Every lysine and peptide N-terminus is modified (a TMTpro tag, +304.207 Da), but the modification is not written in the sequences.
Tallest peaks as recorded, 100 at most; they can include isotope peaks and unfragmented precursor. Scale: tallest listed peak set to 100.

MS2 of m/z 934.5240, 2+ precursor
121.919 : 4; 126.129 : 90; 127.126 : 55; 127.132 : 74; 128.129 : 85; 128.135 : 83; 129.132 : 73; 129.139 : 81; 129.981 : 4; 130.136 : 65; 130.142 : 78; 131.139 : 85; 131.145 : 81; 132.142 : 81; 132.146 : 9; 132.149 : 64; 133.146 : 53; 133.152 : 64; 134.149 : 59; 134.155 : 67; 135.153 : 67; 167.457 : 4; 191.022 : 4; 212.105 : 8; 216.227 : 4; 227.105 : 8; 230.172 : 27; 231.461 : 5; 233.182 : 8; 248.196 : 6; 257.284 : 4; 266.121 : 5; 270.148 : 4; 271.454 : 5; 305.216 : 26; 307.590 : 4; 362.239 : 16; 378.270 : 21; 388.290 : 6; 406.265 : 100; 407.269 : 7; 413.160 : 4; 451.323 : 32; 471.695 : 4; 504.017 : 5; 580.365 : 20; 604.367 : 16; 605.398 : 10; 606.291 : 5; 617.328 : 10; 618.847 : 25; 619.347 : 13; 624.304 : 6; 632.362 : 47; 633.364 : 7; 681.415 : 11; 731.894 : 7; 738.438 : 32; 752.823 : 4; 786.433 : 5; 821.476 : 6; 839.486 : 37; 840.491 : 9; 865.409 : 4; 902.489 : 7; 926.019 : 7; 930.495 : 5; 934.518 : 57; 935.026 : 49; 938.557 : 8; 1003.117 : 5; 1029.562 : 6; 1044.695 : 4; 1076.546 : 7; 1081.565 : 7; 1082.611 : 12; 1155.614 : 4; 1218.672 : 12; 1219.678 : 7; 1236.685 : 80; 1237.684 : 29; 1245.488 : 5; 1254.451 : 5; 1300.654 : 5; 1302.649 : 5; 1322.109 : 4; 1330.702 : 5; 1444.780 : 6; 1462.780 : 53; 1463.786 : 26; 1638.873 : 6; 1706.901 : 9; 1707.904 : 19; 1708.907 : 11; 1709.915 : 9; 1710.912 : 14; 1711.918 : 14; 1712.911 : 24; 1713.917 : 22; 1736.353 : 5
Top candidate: TPEPGGSVTGTEK
Confidence: very high, 99%
Alternative assignments: none in contention
Chemical formula: C68[13C]14H136N16[15N]4O28 | Theoretical neutral mass: 1867.0184 Da | Explained intensity: 85% | Backbone bonds with an ion: 9 of 12 | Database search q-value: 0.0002 | Protein: Protein FAM210B, mitochondrial (Fam210b, Q9D8B6) | Precursor neutral mass: 1867.033 Da
Fragment assignments: tag reporter = 126.129 | tag reporter = 127.126 | tag reporter = 127.132 | tag reporter = 128.129 | tag reporter = 128.135 | tag reporter = 129.132 | tag reporter = 129.139 | tag reporter = 130.136 | tag reporter = 130.142 | tag reporter = 131.139 | tag reporter = 131.145 | tag reporter = 132.142 | tag reporter = 132.146 | tag reporter = 132.149 | tag reporter = 133.146 | tag reporter = 133.152 | tag reporter = 134.149 | tag reporter = 134.155 | tag reporter = 135.153 | internal PGG = 212.105 | internal PE = 227.105 | whole tag = 305.216 | a1 = 378.270 | b1 = 406.265 | b1 isotope = 407.269 | y1 = 451.323 | y2 = 580.365 | a3 = 604.367 | y10^2+ = 618.847 | y10^2+ isotope = 619.347 | b3 = 632.362 | b3 isotope = 633.364 | y3 = 681.415 | y12^2+ = 731.894 | y4 = 738.438 | b5 = 786.433 | y5-H2O = 821.476 | y5 = 839.486 | y5 isotope = 840.491 | b7 = 930.495 | precursor^2+ = 934.518 | precursor^2+ isotope = 935.026 | y6 = 938.557 | b8 = 1029.562 | y8 = 1082.611 | y10-H2O = 1218.672 | y10-H2O isotope = 1219.678 | y10 = 1236.685 | y10 isotope = 1237.684 | y12-H2O = 1444.780 | y12 = 1462.780 | y12 isotope = 1463.786

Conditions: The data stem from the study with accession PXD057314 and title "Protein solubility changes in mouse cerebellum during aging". Source organism: Mus musculus. Sample conditions: run type: fraction series; material: cerebellum; fraction: 54. The peptides come from proteins digested with trypsin. Acquired on Orbitrap Exploris 480 with HCD.